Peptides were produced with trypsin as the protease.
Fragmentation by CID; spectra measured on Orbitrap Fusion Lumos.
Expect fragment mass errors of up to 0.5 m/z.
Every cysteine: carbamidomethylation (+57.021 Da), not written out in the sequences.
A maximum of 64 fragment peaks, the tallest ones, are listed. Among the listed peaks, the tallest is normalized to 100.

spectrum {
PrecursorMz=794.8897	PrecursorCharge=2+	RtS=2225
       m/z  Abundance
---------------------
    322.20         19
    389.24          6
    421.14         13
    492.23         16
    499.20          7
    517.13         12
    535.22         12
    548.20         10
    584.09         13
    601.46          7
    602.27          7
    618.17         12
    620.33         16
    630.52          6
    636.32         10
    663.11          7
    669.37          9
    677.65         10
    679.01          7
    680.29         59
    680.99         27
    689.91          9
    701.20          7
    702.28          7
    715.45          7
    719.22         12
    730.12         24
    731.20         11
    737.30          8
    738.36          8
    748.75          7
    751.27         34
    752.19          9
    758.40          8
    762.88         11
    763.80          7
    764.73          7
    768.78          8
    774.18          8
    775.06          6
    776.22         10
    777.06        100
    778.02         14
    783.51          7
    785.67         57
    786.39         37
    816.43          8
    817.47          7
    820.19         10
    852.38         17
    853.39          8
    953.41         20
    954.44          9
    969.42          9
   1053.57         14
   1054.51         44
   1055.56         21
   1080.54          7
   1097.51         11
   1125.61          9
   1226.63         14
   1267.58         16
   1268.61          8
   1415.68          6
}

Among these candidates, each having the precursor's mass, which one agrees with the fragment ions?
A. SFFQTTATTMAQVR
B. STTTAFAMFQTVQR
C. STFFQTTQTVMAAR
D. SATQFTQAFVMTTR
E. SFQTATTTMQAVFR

The answer is E, SFQTATTTMQAVFR. Match counts for b and y ions: 3 for A, 4 for B, 3 for C, 8 for D and 17 for E.

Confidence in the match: very high
Assignments:
322.20,y2
421.14,y3
492.23,y4
517.13,b5-H2O
535.22,b5
618.17,b6-H2O
620.33,y5
636.32,b6
719.22,b7-H2O
737.30,b7
751.27,y6
752.19,y6 isotope
785.67,prec-H2O 2+
852.38,y7
853.39,y7 isotope
953.41,y8
954.44,y8 isotope
969.42,b9
1054.51,y9
1055.56,y9 isotope
1080.54,b10-NH3
1097.51,b10
1125.61,y10
1226.63,y11
1267.58,b12
1268.61,b12 isotope